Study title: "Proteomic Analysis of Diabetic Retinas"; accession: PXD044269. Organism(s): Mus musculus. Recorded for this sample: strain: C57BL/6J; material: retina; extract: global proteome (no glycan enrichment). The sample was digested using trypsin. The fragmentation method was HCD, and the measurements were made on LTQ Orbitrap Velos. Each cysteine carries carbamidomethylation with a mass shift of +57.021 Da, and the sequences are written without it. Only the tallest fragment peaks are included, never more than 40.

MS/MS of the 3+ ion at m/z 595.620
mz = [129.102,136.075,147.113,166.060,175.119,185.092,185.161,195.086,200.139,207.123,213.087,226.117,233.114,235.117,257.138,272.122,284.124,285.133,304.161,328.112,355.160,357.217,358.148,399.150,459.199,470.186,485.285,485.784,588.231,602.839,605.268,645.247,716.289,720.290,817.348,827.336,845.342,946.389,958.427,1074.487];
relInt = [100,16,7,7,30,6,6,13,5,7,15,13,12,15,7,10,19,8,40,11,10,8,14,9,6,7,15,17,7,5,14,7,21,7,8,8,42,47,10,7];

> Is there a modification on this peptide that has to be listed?
No modifications to list.

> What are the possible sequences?
IKDPDAAKPEDWDER
Confidence in the match: 0.99

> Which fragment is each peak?
946.389 [y7], 304.161 [y2], 175.119 [y1], 284.124 [int(PDA)], 605.268 [y4], 328.112 [int(DPD)], 355.160 [int(PDAA)], 399.150 [int(DPDA)], 720.290 [y5], 1074.487 [y8]

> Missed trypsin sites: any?
Uncut after K2; total 1.

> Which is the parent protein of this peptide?
Calreticulin (Calr, P14211), residues 208 to 222.